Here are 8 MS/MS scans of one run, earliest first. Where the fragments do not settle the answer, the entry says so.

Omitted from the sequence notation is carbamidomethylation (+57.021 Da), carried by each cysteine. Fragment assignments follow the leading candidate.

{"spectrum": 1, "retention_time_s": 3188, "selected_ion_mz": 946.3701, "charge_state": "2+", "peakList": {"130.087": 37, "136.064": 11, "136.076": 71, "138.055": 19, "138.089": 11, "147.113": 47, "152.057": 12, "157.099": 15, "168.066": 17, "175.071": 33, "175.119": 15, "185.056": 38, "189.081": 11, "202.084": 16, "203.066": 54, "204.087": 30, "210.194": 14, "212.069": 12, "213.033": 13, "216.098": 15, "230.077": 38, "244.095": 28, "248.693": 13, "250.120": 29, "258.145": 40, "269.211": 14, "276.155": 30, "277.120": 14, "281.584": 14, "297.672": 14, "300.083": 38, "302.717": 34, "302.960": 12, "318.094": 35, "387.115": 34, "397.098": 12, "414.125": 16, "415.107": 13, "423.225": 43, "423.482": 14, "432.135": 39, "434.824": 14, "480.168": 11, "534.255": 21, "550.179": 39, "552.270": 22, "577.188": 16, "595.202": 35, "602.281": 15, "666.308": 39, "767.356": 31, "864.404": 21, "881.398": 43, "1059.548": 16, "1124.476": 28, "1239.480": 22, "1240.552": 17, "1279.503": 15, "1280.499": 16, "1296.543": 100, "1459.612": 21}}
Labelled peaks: 147.113 -> y1 | 276.155 -> y2 | 423.225 -> y3 | 552.270 -> y4 | 666.308 -> y5 | 767.356 -> y6 | 881.398 -> y7 | 1124.476 -> y9 | 1296.543 -> y11 | 1459.612 -> y12 | 203.066 -> b2 | 318.094 -> b3 | 432.135 -> b4 | 595.202 -> b5 | 130.087 -> y1-NH3 | 258.145 -> y2-H2O | 534.255 -> y4-H2O | 1279.503 -> y11-NH3 | 185.056 -> b2-H2O | 300.083 -> b3-H2O | 414.125 -> b4-H2O | 415.107 -> b4-NH3 | 577.188 -> b5-H2O | 175.071 -> a2 | 202.084 -> internal DN-CO | 216.098 -> internal NT | 230.077 -> internal DN | 244.095 -> internal NE | 277.120 -> internal EF | 136.076 -> imm. Y | 1280.499 -> y11-NH3 13C
Top candidate: DSDNYGDNENTNEFEK at M+1 (0.99)

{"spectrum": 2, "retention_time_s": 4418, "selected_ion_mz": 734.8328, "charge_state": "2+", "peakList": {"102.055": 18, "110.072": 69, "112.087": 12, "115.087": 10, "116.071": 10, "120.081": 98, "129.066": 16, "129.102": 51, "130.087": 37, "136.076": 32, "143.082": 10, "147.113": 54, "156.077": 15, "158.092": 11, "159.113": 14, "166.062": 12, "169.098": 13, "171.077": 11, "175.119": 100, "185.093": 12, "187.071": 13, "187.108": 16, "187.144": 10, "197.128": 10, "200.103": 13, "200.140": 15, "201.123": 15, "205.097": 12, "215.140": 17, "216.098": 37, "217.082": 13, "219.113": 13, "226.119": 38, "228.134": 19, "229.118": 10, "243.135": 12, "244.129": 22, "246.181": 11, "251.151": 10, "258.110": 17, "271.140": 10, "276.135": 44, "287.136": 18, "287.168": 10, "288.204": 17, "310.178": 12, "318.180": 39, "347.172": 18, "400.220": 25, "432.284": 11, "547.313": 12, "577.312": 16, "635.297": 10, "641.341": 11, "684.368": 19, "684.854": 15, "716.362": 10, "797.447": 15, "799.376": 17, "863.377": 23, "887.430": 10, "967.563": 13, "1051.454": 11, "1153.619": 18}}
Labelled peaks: 156.077 -> y1 | 863.377 -> y7 | 1051.454 -> y9 | 129.066 -> b2 | 276.135 -> b3 | 347.172 -> b4 | 799.376 -> y7-CH4SO | 226.119 -> internal AAT-H2O | 244.129 -> internal AAT | 110.072 -> imm. H | 120.081 -> imm. F
Top candidate: GAFAATSPSM(ox)TQFH (0.45) or other (0.55)

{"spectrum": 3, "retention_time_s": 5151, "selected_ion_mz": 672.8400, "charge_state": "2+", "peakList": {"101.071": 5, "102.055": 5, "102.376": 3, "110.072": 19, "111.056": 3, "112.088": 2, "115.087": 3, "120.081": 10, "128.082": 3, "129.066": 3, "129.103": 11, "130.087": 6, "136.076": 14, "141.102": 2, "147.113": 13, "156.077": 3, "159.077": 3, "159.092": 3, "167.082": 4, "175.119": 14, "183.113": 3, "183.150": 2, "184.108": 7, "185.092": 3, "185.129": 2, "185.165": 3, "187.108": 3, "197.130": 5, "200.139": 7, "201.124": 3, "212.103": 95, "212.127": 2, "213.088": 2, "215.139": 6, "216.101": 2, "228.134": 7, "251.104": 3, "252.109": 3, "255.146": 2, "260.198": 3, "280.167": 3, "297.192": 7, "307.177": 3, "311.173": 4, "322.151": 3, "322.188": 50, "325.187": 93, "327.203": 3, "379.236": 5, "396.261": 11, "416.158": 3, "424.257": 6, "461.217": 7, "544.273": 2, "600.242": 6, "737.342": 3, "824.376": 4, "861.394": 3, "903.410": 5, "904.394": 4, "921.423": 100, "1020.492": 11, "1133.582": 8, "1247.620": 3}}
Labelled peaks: 175.119 -> y1 | 322.188 -> y2 | 737.342 -> y5 | 824.376 -> y6 | 921.423 -> y7 | 461.217 -> y7^2+ | 1020.492 -> y8 | 1133.582 -> y9 | 1247.620 -> y10 | 212.103 -> b2 | 325.187 -> b3 | 424.257 -> b4 | 903.410 -> y7-H2O | 904.394 -> y7-NH3 | 307.177 -> b3-H2O | 184.108 -> a2 | 297.192 -> a3 | 396.261 -> a4 | 167.082 -> internal PS-H2O | 185.092 -> internal PS | 197.130 -> internal VP | 200.139 -> internal NL-CO | 228.134 -> internal NL | 322.151 -> internal PSH | 327.203 -> internal NLV | 416.158 -> internal HYD | 600.242 -> internal PSHYD | 110.072 -> imm. H | 112.088 -> imm. R-NH3 | 120.081 -> imm. F | 136.076 -> imm. Y
Top candidate: PNLVPSHYDFR (0.99)

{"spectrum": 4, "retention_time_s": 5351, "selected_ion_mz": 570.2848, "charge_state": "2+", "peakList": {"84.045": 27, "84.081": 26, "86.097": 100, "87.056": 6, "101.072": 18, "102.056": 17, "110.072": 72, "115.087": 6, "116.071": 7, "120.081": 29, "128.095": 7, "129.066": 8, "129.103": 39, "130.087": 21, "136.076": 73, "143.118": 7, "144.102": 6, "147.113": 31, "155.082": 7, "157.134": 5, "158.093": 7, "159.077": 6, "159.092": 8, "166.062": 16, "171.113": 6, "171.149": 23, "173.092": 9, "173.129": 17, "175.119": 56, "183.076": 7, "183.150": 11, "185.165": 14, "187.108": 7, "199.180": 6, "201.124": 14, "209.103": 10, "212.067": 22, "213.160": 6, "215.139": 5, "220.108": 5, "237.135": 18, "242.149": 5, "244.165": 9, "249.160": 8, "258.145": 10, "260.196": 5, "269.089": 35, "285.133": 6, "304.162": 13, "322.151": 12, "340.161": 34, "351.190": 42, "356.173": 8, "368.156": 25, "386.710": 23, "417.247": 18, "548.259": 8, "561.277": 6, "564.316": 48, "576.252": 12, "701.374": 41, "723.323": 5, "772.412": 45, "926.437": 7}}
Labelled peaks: 175.119 -> y1 | 304.162 -> y2 | 417.247 -> y3 | 564.316 -> y4 | 701.374 -> y5 | 351.190 -> y5^2+ | 772.412 -> y6 | 386.710 -> y6^2+ | 212.067 -> b2 | 269.089 -> b3 | 368.156 -> b4 | 576.252 -> b6 | 723.323 -> b7 | 158.093 -> y1-NH3 | 87.056 -> a1 | 340.161 -> a4 | 548.259 -> a6 | 561.277 -> p-H2O^2+ | 143.118 -> internal VA-CO | 171.113 -> internal VA | 209.103 -> internal AH | 285.133 -> internal HF | 356.173 -> internal AHF | 84.045 -> imm. E-H2O | 86.097 -> imm. L/I | 102.056 -> imm. E | 110.072 -> imm. H | 120.081 -> imm. F
Top candidate: NN(-nh3)GVAHFLER (0.35) or N(-nh3)NGVAHFLER (0.35) or other (0.30)

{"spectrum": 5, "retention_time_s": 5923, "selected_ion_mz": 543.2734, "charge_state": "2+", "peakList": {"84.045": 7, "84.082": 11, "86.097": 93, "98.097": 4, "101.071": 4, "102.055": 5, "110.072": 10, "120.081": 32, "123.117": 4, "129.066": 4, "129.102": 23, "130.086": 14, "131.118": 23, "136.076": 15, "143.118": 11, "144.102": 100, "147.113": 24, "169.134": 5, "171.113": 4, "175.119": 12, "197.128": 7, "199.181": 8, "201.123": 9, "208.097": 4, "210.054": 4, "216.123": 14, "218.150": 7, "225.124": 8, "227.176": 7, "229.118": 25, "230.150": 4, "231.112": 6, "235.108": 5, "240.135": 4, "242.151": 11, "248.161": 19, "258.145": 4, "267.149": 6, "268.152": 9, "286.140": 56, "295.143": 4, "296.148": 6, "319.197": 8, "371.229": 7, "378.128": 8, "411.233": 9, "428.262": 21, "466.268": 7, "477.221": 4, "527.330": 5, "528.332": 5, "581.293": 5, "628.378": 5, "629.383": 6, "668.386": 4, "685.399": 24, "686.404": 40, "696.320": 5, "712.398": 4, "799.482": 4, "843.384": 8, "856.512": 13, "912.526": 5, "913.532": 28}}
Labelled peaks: 147.113 -> y1 | 218.150 -> y2 | 319.197 -> y3 | 466.268 -> y4 | 581.293 -> y5 | 696.320 -> y6 | 843.384 -> y7 | 242.151 -> b2 | 129.102 -> y1-H2O | 130.086 -> y1-NH3 | 201.123 -> y2-NH3 | 477.221 -> y8-H2O^2+ | 225.124 -> b2-NH3 | 378.128 -> internal FDD | 84.045 -> imm. Q-NH3 | 84.082 -> imm. K-NH3 | 86.097 -> imm. L/I | 101.071 -> imm. Q | 120.081 -> imm. F
Top candidate: LQFDDFTAK at M+1 (0.99)

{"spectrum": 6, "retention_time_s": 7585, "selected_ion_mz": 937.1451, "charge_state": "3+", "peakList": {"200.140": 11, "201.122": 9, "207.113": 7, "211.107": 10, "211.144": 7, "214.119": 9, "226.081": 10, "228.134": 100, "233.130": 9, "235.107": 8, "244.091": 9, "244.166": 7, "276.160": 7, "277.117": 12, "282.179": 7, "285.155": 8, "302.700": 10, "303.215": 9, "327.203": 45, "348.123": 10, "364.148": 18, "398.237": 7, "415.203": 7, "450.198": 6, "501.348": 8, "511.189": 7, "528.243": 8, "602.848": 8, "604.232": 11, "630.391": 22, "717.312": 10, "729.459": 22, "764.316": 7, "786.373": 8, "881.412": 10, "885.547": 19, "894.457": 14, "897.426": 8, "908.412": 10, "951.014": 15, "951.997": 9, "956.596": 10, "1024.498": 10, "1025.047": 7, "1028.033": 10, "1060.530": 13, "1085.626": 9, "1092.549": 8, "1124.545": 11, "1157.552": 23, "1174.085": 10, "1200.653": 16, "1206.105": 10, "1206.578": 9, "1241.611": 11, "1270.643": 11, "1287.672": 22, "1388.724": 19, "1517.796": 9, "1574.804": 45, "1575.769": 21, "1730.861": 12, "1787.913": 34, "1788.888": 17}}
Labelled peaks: 303.215 -> y2 | 501.348 -> y4 | 630.391 -> y5 | 729.459 -> y6 | 885.547 -> y8 | 956.596 -> y9 | 1085.626 -> y10 | 1200.653 -> y11 | 1287.672 -> y12 | 1388.724 -> y13 | 1517.796 -> y14 | 1574.804 -> y15 | 1730.861 -> y17 | 1787.913 -> y18 | 894.457 -> y18^2+ | 951.014 -> y19^2+ | 1124.545 -> y22^2+ | 1206.105 -> y23^2+ | 1241.611 -> y24^2+ | 228.134 -> b2 | 327.203 -> b3 | 398.237 -> b4 | 908.412 -> b8 | 1270.643 -> y12-NH3 | 1092.549 -> y22-CH4SO^2+ | 1174.085 -> y23-CH4SO^2+ | 211.107 -> b2-NH3 | 1060.530 -> b10-H2O | 200.140 -> a2 | 207.113 -> internal AY-CO | 214.119 -> internal NV | 235.107 -> internal AY | 285.155 -> internal NVA | 348.123 -> internal EAM(ox) | 364.148 -> internal AYE
Top candidate: INVAYEAM(ox)IGGVGETSDEAGVVEVVRK at M+1 (0.99)

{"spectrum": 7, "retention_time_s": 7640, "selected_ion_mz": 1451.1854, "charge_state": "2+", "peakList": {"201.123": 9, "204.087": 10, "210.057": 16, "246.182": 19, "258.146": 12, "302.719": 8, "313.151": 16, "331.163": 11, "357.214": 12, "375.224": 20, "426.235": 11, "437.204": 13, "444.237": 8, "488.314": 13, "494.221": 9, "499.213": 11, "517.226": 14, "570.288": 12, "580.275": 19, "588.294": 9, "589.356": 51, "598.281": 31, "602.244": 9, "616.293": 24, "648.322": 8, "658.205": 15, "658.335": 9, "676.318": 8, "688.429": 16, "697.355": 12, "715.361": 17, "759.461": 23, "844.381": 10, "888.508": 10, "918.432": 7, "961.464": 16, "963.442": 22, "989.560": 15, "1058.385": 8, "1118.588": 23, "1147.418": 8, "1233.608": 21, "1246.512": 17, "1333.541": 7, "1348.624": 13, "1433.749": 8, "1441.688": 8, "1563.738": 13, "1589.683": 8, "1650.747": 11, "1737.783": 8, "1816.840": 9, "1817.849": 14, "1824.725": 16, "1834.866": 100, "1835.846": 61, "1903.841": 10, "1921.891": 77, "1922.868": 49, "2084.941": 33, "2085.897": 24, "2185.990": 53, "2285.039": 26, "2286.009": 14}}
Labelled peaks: 246.182 -> y2 | 375.224 -> y3 | 488.314 -> y4 | 589.356 -> y5 | 688.429 -> y6 | 759.461 -> y7 | 888.508 -> y8 | 989.560 -> y9 | 1118.588 -> y10 | 1233.608 -> y11 | 1348.624 -> y12 | 1563.738 -> y14 | 1650.747 -> y15 | 1737.783 -> y16 | 1834.866 -> y17 | 1921.891 -> y18 | 961.464 -> y18^2+ | 2084.941 -> y19 | 2185.990 -> y20 | 2285.039 -> y21 | 517.226 -> b6 | 616.293 -> b7 | 715.361 -> b8 | 357.214 -> y3-H2O | 1816.840 -> y17-H2O | 1817.849 -> y17-NH3 | 1903.841 -> y18-H2O | 499.213 -> b6-H2O | 598.281 -> b7-H2O | 697.355 -> b8-H2O | 258.146 -> a3 | 588.294 -> a7 | 1441.688 -> p-H2O^2+ | 201.123 -> internal VT | 331.163 -> internal GSSV | 602.244 -> internal PSSNTD
Top candidate: GDIGSSVVTYSPSSNTDDETEAVTLEVK at M+1 (0.99)

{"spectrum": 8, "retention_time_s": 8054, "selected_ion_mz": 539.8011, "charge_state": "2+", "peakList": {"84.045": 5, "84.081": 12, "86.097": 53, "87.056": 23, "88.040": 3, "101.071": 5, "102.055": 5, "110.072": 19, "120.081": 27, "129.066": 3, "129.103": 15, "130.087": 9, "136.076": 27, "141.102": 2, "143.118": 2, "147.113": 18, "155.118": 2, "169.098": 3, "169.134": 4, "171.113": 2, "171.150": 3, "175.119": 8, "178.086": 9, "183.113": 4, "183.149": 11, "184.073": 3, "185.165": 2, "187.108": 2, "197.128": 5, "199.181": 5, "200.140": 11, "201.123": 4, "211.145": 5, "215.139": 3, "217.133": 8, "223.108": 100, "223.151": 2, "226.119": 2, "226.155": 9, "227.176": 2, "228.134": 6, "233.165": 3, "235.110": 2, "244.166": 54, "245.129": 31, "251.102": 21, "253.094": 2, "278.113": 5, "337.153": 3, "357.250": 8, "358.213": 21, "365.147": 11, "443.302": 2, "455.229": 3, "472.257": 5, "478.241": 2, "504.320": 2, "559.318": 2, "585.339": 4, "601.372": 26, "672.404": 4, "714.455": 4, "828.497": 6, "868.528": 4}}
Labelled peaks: 147.113 -> y1 | 244.166 -> y2 | 357.250 -> y3 | 504.320 -> y4 | 601.372 -> y5 | 714.455 -> y6 | 828.497 -> y7 | 251.102 -> b2 | 365.147 -> b3 | 129.103 -> y1-H2O | 130.087 -> y1-NH3 | 226.155 -> y2-H2O | 223.108 -> a2 | 337.153 -> a3 | 183.149 -> internal IP-CO | 200.140 -> internal NI-CO | 211.145 -> internal IP | 217.133 -> internal PF-CO | 228.134 -> internal NI | 245.129 -> internal PF | 278.113 -> internal YN | 358.213 -> internal IPF | 472.257 -> internal NIPF | 84.081 -> imm. K-NH3 | 86.097 -> imm. L/I | 87.056 -> imm. N | 120.081 -> imm. F | 136.076 -> imm. Y
Top candidate: SYNIPFLPK (0.99)

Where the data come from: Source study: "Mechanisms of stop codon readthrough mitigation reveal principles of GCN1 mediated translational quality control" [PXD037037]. The study's record names Caenorhabditis elegans and Homo sapiens. The enzyme used for digestion was trypsin. For these measurements the instrument was Q Exactive HF and fragmentation was done by HCD.